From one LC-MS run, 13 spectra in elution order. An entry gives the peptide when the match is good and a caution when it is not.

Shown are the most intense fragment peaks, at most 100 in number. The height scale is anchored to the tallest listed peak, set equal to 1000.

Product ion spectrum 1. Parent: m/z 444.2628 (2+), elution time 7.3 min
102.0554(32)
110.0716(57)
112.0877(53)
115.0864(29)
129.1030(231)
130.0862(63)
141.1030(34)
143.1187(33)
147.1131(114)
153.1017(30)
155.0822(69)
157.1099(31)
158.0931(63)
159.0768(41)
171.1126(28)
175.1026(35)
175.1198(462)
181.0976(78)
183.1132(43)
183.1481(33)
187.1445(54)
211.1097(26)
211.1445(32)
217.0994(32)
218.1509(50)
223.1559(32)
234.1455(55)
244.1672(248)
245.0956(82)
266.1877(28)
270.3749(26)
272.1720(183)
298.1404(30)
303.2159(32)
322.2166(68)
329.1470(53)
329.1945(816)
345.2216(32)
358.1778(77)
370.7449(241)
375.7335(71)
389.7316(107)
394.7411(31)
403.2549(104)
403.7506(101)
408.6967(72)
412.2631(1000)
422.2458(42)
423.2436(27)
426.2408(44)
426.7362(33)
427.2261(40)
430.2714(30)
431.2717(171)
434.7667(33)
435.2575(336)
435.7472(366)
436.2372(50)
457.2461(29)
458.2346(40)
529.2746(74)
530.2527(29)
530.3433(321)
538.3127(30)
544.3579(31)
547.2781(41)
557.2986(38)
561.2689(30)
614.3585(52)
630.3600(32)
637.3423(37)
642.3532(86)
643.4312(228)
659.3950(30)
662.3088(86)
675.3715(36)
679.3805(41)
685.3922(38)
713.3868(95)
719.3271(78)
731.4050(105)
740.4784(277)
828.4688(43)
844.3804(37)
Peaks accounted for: [(112.0877, "imm R-NH3"), (157.1099, "y1-H2O"), (158.0931, "y1-NH3"), (175.1198, "y1"), (181.0976, "b2-CH4SO"), (217.0994, "a2"), (245.0956, "b2"), (303.2159, "y2"), (322.2166, "y5 2+"), (358.1778, "b3"), (370.7449, "y6 2+"), (412.2631, "precursor-CH4SO 2+"), (431.2717, "y3"), (435.2575, "precursor-H2O 2+"), (435.7472, "precursor-NH3 2+"), (457.2461, "b4"), (530.3433, "y4"), (643.4312, "y5"), (740.4784, "y6")]
Peptide: M[+15.9949]PLVQKR
Match probability: 90%
Other contenders: none close
Measured neutral mass: 886.511 Da

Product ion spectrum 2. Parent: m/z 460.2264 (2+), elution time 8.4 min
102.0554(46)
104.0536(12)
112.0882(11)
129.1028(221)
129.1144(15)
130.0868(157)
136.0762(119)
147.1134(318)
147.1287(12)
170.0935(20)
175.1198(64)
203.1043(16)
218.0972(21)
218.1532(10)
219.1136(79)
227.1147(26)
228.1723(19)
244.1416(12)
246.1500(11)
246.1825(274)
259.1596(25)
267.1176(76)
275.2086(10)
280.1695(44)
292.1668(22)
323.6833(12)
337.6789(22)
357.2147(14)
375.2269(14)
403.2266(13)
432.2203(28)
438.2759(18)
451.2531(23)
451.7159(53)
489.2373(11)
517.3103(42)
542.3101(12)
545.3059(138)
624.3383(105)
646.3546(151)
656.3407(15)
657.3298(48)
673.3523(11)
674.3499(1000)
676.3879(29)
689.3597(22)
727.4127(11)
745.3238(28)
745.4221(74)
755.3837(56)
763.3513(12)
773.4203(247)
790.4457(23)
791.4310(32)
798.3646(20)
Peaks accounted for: [(104.0536, "imm M"), (175.1198, "y1"), (218.0972, "a2"), (280.1695, "y4 2+"), (337.6789, "y5 2+"), (403.2266, "y3"), (451.7159, "precursor-NH3 2+"), (542.3101, "y4-NH3"), (656.3407, "y5-H2O"), (657.3298, "y5-NH3"), (674.3499, "y5"), (745.3238, "b6")]
Peptide: NMDRIDR
Match probability: 35%
Other contenders: something else [65%]
Measured neutral mass: 918.438 Da

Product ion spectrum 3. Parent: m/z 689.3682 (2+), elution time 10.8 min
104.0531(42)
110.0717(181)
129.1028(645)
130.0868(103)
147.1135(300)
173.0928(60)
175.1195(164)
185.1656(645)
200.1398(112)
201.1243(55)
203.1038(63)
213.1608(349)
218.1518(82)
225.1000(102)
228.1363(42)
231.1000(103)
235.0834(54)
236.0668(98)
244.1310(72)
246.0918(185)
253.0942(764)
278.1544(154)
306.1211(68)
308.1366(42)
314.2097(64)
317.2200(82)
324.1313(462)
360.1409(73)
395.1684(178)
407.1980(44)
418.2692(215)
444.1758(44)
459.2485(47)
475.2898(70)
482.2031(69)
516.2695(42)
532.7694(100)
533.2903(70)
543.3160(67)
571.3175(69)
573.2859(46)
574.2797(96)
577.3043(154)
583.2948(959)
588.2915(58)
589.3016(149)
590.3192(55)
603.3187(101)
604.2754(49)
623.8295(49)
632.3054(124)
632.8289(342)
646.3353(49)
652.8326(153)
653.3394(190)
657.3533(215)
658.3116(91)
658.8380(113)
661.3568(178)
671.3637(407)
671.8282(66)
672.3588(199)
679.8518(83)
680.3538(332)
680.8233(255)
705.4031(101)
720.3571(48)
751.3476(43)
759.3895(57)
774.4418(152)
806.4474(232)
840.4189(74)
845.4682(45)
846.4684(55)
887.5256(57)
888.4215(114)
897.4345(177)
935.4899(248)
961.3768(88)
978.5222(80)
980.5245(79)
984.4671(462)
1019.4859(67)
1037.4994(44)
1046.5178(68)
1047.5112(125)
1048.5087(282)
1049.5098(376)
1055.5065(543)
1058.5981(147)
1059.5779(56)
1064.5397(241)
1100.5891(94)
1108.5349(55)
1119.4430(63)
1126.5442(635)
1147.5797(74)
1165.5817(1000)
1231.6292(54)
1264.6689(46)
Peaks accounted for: [(104.0531, "imm M"), (129.1028, "y1-H2O"), (130.0868, "y1-NH3"), (147.1135, "y1"), (185.1656, "a2"), (213.1608, "b2"), (278.1544, "y2"), (314.2097, "b3"), (360.1409, "int TEE"), (407.1980, "y3"), (459.2485, "y7-H2O 2+"), (532.7694, "y8 2+"), (577.3043, "y4"), (583.2948, "y9 2+"), (623.8295, "y10-H2O 2+"), (632.8289, "y10 2+"), (705.4031, "y5"), (806.4474, "y6"), (935.4899, "y7"), (1046.5178, "y8-H2O"), (1047.5112, "y8-NH3"), (1064.5397, "y8"), (1100.5891, "b9"), (1147.5797, "y9-H2O"), (1165.5817, "y9"), (1231.6292, "b10")]
Peptide: IVTEETKK[+42.0106]EMK
Match probability: 90%
Other contenders: none close
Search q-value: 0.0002; Measured neutral mass: 1376.722 Da

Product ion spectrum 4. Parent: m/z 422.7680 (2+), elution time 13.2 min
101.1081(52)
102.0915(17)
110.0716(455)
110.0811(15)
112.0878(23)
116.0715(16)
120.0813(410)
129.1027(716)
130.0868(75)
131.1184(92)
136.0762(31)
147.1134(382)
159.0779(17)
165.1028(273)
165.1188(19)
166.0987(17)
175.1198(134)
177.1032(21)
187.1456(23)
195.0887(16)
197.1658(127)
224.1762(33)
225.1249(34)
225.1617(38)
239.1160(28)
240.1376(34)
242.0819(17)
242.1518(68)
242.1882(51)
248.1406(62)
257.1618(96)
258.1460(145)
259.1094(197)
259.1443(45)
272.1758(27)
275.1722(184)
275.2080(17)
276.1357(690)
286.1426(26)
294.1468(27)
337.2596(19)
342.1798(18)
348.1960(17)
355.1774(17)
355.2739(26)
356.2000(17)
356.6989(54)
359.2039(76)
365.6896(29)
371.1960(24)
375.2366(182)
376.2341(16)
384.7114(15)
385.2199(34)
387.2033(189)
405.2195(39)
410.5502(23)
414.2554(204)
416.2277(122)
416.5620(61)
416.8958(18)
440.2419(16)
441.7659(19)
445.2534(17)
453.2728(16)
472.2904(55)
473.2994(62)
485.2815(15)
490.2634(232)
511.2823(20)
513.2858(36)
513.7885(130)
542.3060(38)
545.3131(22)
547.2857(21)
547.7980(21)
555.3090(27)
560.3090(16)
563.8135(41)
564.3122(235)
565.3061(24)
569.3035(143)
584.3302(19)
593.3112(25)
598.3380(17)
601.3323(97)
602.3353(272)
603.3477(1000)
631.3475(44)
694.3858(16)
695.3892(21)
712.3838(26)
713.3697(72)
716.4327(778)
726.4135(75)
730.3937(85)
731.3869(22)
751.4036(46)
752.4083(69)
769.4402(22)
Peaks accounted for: [(101.1081, "a1"), (112.0878, "imm R-NH3"), (175.1198, "y1"), (224.1762, "b2-H2O"), (225.1617, "b2-NH3"), (242.1882, "b2"), (259.1443, "y2-NH3"), (337.2596, "b3-H2O"), (355.2739, "b3"), (375.2366, "y3"), (414.2554, "precursor-NH3 2+"), (453.2728, "b4-NH3"), (490.2634, "y4"), (603.3477, "y5"), (716.4327, "y6")]
Peptide: KLLDVTR
Match probability: 85%
Other contenders: something else [15%]
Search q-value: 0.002; Measured neutral mass: 843.521 Da
Probably mixed in: LQELPSR [z=2] - b2 242.1518, y3 359.2039, b3 371.1960, y4 472.2904, y5 601.3323

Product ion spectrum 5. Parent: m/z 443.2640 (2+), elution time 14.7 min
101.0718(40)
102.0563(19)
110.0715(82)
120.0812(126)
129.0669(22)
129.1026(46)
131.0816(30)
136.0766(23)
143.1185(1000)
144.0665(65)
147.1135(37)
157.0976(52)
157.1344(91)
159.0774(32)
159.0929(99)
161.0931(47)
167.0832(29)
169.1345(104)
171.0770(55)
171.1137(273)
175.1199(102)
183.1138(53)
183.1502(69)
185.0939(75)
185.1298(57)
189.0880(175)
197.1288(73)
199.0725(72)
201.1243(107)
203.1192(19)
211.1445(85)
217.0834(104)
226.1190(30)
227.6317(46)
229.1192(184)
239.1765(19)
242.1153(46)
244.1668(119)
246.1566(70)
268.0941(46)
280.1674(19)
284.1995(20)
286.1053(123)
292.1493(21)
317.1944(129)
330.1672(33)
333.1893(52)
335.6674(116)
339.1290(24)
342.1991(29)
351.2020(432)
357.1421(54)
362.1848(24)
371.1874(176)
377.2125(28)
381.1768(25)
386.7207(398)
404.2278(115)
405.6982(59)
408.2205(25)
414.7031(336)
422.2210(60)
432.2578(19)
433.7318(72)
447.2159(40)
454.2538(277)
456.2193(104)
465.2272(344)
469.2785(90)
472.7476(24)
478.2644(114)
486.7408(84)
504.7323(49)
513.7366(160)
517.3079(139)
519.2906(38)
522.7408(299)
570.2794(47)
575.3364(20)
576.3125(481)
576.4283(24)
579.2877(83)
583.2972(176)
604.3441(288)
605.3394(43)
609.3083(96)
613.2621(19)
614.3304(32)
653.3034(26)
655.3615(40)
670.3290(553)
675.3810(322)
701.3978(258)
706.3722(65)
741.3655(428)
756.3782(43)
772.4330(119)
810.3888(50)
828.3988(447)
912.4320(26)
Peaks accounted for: [(157.1344, "a2"), (175.1199, "y1"), (185.1298, "b2"), (246.1566, "y2"), (333.1893, "y3"), (342.1991, "y7-H2O 2+"), (351.2020, "y7 2+"), (386.7207, "y8 2+"), (404.2278, "y4"), (517.3079, "y5"), (604.3441, "y6"), (701.3978, "y7"), (772.4330, "y8")]
Peptide: LAPSLASAR
Match probability: 99%
Other contenders: none close
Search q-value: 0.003; Measured neutral mass: 884.513 Da
Probably mixed in: GLLDTSASEHAAR [z=3] - b2 171.1137, b3 284.1995, y3 317.1944, y4 454.2538, y5 583.2972, y6 670.3290, y7 741.3655, y8 828.3988

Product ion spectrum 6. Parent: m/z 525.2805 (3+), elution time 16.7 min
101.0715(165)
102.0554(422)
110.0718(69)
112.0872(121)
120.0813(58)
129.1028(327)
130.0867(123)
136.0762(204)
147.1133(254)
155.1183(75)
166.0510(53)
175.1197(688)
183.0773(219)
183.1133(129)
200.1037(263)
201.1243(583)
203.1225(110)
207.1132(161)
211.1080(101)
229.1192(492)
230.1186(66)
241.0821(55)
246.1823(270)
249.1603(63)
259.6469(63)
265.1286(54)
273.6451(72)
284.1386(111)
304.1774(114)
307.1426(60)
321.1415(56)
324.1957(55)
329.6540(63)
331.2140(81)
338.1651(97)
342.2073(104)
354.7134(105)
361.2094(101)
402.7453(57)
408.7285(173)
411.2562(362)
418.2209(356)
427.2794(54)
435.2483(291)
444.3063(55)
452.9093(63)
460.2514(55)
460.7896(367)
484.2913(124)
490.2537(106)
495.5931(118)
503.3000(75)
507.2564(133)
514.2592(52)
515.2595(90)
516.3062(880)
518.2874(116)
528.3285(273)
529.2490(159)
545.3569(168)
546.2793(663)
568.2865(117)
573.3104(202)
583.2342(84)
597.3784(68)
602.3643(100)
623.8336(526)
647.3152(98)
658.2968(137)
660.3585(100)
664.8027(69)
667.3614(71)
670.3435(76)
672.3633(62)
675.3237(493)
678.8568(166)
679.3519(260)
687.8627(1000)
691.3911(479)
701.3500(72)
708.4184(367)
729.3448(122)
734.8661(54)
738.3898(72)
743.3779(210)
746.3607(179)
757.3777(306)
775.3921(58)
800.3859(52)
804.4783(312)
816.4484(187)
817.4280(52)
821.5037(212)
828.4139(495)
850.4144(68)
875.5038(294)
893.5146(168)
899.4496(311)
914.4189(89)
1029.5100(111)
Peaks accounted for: [(101.0715, "imm Q"), (102.0554, "imm E"), (112.0872, "imm R-NH3"), (120.0813, "imm F"), (175.1197, "y1"), (183.0773, "b2-NH3"), (200.1037, "b2"), (331.2140, "y3"), (460.2514, "y4"), (515.2595, "y9-NH3 2+"), (573.3104, "y10 2+"), (623.8336, "y11 2+"), (678.8568, "y12-H2O 2+"), (679.3519, "y12-NH3 2+"), (687.8627, "y12 2+"), (743.3779, "y13-NH3 2+"), (1029.5100, "y9-NH3")]
Peptide: AQQTVPGRFEEGVR
Match probability: 80%
Other contenders: something else [20%]
Measured neutral mass: 1572.820 Da
Probably mixed in: EVIYTLRR [z=2] - b2 229.1192, y3 444.3063, y4 545.3569, y5 708.4184, y6 821.5037, b7 875.5038

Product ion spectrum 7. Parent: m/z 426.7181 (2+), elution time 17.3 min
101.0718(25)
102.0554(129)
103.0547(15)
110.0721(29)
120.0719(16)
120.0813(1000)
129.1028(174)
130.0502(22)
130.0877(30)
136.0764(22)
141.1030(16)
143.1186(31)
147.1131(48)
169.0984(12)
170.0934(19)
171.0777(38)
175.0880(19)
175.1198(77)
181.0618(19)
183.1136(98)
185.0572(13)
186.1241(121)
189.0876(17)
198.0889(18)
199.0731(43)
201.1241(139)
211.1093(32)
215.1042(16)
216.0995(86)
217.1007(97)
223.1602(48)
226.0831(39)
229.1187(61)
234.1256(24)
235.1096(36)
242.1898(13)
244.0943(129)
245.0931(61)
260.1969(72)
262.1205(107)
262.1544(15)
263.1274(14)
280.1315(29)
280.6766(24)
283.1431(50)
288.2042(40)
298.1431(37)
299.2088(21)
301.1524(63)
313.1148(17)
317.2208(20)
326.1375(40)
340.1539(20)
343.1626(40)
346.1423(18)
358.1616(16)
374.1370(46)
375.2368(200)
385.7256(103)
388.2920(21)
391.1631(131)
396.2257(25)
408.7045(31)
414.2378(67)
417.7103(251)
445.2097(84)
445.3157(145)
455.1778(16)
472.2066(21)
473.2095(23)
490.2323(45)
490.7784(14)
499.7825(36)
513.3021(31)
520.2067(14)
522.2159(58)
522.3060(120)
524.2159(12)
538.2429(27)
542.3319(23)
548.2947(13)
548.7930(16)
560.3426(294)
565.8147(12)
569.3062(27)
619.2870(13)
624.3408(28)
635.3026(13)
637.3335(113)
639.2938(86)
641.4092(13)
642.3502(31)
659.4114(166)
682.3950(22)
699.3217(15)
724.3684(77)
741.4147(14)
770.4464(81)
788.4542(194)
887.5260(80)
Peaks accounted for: [(101.0718, "a1"), (120.0813, "imm F"), (175.1198, "y1"), (198.0889, "b2-H2O"), (199.0731, "b2-NH3"), (216.0995, "b2"), (288.2042, "y2"), (313.1148, "b3-H2O"), (375.2368, "y3"), (417.7103, "precursor-H2O 2+"), (522.3060, "y4"), (637.3335, "y5"), (724.3684, "y6")]
Peptide: QSDFSIR
Match probability: 95%
Other contenders: none close
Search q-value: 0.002; Measured neutral mass: 851.422 Da
Probably mixed in: FNEVEVDGKLK [z=3] - y1 147.1131, y2 260.1969, b2 262.1205, y3 388.2920, b3 391.1631, y4 445.3157, b4 490.2323, y5 560.3426, y6 659.4114, y7 788.4542, y8 887.5260

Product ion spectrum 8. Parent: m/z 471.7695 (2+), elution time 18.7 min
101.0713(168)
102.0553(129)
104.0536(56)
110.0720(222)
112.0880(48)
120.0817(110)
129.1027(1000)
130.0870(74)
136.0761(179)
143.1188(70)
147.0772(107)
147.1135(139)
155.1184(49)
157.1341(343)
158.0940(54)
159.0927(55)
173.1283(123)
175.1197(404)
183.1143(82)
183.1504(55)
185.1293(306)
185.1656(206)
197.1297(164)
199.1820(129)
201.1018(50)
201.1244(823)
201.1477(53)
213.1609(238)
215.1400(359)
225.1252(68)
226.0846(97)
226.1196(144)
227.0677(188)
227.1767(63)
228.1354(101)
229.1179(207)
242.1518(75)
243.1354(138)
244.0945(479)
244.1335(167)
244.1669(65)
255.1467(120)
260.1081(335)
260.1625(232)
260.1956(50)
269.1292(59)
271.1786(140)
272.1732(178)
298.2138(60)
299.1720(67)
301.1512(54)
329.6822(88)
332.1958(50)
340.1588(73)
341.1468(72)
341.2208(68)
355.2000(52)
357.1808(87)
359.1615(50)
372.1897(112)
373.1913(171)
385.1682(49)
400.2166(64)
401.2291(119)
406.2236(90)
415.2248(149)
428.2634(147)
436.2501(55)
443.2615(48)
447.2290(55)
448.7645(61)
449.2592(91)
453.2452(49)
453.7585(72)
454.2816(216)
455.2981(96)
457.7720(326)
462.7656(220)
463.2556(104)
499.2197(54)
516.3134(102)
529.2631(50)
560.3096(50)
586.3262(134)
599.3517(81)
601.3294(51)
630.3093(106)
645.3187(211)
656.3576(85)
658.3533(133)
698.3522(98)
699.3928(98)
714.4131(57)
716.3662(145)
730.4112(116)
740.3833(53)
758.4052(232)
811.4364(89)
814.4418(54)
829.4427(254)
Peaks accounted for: [(102.0553, "imm E"), (129.1027, "y1-H2O"), (130.0870, "y1-NH3"), (147.1135, "y1"), (226.1196, "b2-H2O"), (244.1335, "b2"), (301.1512, "b3"), (400.2166, "b4"), (462.7656, "precursor-H2O 2+"), (463.2556, "precursor-NH3 2+"), (699.3928, "y7"), (814.4418, "y8")]
Peptide: KDGVIPEGK
Match probability: 45%
Other contenders: something else [55%]
Measured neutral mass: 941.524 Da

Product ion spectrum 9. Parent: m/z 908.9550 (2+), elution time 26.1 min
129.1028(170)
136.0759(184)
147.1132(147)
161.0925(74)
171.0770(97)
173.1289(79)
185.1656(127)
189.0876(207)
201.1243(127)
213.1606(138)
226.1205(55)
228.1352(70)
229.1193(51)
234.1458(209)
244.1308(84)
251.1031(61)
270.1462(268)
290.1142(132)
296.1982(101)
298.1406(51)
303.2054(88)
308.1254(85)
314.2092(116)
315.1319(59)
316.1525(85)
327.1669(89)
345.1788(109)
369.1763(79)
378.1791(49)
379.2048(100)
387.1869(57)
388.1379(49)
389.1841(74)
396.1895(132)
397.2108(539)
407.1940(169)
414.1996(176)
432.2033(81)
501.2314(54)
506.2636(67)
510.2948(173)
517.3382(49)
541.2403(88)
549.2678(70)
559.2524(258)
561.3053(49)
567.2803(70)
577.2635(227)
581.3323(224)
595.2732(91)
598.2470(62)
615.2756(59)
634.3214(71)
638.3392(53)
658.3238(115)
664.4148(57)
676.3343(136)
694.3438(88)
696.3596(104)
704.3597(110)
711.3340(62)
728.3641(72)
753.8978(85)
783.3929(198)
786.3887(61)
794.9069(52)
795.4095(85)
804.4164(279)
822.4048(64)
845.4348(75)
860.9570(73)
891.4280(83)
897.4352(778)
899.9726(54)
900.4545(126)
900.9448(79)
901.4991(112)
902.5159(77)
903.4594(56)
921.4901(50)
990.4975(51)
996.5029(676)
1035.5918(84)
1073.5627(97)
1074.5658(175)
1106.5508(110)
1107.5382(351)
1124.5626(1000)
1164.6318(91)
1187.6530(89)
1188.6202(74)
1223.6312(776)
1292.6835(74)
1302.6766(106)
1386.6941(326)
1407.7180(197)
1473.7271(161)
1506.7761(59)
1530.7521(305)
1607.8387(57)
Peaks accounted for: [(129.1028, "y1-H2O"), (147.1132, "y1"), (201.1243, "a2"), (229.1193, "b2"), (298.1406, "b3-H2O"), (316.1525, "b3"), (369.1763, "b4-H2O"), (387.1869, "b4"), (561.3053, "y4"), (786.3887, "y15-NH3 2+"), (794.9069, "y15 2+"), (795.4095, "y15 2+ isotope"), (900.4545, "precursor-NH3 2+"), (901.4991, "y8")]
Peptide: DLSADDLGEAGLVEERK
Match probability: 65%
Other contenders: something else [35%]
Measured neutral mass: 1815.895 Da

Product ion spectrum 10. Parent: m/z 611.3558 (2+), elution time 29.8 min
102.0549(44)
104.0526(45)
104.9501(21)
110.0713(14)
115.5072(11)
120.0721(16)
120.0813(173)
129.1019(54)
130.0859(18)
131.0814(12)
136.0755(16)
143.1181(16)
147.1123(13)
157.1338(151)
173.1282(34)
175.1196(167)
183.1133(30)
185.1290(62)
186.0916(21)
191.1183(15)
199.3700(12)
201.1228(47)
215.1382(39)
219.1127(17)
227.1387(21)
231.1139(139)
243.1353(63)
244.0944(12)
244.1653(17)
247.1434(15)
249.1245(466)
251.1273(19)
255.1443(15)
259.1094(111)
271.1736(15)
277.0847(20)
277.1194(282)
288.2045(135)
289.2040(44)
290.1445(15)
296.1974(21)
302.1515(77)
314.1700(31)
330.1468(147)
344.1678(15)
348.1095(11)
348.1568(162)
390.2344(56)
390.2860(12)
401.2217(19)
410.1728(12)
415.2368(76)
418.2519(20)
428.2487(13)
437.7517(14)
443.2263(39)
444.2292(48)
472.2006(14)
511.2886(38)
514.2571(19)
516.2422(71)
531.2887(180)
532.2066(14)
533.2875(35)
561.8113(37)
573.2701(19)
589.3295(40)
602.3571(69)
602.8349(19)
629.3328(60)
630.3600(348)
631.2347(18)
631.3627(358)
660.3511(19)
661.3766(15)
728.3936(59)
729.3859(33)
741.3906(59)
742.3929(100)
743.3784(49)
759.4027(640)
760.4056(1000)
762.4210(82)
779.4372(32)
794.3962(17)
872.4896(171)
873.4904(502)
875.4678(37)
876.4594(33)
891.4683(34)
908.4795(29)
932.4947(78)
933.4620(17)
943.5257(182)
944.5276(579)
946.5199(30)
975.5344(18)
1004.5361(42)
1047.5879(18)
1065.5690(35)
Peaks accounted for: [(102.0549, "imm E"), (120.0813, "imm F"), (173.1282, "a2"), (175.1196, "y1"), (183.1133, "b2-H2O"), (201.1228, "b2"), (296.1974, "b3-H2O"), (390.2344, "y6 2+"), (401.2217, "y3-NH3"), (418.2519, "y3"), (511.2886, "y8 2+"), (561.8113, "y9 2+"), (602.3571, "precursor-H2O 2+"), (602.8349, "precursor-NH3 2+"), (661.3766, "y5-NH3"), (762.4210, "y6-NH3"), (779.4372, "y6"), (891.4683, "b8"), (908.4795, "y7"), (1004.5361, "y8-NH3"), (1047.5879, "b9")]
Peptide: VTLETFLSRR
Match probability: 90%
Other contenders: none close
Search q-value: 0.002; Measured neutral mass: 1220.697 Da

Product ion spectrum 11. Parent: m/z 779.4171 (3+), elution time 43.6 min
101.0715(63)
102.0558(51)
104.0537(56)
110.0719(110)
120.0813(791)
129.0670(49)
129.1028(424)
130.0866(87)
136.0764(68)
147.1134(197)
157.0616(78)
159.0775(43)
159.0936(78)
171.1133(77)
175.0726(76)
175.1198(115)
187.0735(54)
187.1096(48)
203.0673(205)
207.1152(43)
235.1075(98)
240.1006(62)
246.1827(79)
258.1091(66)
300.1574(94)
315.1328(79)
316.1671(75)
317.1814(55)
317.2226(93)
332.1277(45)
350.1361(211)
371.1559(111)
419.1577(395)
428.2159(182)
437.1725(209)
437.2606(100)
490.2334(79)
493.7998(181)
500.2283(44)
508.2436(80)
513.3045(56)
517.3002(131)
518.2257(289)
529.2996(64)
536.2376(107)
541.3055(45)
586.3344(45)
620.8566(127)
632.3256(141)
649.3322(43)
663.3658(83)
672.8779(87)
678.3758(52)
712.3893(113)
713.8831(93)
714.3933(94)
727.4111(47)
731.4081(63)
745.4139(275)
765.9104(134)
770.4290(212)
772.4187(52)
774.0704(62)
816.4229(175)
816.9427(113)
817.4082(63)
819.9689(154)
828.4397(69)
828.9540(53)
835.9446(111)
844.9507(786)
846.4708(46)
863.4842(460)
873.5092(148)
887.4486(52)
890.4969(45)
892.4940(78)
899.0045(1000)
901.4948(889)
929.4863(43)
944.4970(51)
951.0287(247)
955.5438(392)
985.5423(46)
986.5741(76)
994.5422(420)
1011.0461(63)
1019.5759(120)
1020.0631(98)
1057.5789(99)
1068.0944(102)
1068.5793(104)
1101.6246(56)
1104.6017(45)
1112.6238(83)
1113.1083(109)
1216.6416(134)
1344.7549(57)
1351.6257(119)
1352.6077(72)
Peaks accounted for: none made
Peptide: no peptide assigned
Measured neutral mass: 2335.229 Da
Part of the spectrum fits: SDFSVIGTWKDDIKIDAEAVK [z=3] - y1 147.1134, b2 203.0673, y2 246.1827, b3 350.1361, y5 517.3002, b5 536.2376, y6 632.3256, y7 745.4139, y8 873.5092, y11 1216.6416

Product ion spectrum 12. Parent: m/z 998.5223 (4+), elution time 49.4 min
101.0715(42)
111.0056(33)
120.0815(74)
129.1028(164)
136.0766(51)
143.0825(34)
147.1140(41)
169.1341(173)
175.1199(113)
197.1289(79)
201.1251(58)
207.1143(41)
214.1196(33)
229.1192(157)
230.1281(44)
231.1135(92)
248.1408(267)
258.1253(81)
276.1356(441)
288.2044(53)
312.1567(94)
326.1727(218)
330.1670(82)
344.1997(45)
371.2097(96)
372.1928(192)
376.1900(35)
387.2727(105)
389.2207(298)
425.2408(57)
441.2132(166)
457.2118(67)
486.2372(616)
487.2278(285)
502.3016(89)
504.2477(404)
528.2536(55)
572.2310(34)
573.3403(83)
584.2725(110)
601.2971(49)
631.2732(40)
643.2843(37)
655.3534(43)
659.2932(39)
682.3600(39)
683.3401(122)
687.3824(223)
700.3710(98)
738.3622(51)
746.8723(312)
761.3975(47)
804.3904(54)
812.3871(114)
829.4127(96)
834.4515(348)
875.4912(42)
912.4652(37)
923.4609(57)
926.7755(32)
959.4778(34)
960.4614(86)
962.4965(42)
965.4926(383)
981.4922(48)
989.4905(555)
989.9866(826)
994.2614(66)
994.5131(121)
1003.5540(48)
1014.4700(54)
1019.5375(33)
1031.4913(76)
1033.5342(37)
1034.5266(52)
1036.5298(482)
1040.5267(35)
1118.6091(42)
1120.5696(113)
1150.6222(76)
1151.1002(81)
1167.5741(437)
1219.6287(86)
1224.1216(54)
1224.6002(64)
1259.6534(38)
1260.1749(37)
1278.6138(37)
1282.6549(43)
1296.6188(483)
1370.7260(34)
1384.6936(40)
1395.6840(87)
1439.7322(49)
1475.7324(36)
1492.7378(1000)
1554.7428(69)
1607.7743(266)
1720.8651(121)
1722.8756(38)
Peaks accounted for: none made
Peptide: no reliable match
Measured neutral mass: 3990.060 Da
Part of the spectrum fits: QFLDPVEMAMFNADVIR [z=2] - y1 175.1199, b2 276.1356, y2 288.2044, y3 387.2727, b3 389.2207, y4 502.3016, b4 504.2477, b5 601.2971, y6 687.3824, b6 700.3710, b7 829.4127, y7 834.4515, y8 965.4926, b9 1031.4913, y9 1036.5298, y12 1395.6840, y13 1492.7378

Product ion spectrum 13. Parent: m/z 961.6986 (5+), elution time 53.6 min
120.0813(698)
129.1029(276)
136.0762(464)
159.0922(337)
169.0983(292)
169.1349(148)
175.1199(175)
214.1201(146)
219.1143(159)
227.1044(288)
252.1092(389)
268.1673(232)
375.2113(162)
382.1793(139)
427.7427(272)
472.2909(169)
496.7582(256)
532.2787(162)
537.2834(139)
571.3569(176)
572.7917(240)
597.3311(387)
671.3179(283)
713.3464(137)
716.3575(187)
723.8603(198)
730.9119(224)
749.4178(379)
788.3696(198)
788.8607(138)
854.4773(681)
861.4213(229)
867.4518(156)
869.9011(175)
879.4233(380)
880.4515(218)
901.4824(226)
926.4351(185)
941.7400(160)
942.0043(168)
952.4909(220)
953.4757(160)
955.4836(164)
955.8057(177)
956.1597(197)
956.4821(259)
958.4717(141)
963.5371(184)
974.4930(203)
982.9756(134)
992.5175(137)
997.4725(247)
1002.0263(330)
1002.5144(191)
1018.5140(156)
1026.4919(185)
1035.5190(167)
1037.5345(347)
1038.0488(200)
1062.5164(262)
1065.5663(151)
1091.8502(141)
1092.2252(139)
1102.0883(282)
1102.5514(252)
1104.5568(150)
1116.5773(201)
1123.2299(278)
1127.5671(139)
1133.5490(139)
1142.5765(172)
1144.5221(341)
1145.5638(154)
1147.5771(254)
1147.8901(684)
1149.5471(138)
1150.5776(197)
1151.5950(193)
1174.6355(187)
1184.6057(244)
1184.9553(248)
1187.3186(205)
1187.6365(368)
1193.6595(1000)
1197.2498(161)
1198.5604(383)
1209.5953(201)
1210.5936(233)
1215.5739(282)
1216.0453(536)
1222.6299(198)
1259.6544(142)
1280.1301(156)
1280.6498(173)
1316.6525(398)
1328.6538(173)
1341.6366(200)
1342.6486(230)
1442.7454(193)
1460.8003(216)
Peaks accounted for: none made
Peptide: unknown
Measured neutral mass: 4803.457 Da

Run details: Species listed for the study: Nitratidesulfovibrio vulgaris str. Hildenborough and Methanococcus maripaludis S2. Stationary-phase cells pelleted, washed, sonicated in Tris; 100 µg protein reduced, alkylated and trypsin-digested by protein aggregation capture; peptides analysed by EASY nanoLC1000 with Orbitrap Exploris 480 MS/MS, label-free. Recorded for this sample: material: whole cells; medium: CCMA medium, anaerobic, 37 °C; time: stationary phase. Digested with trypsin. How were the spectra acquired? On Orbitrap Exploris 480, using HCD.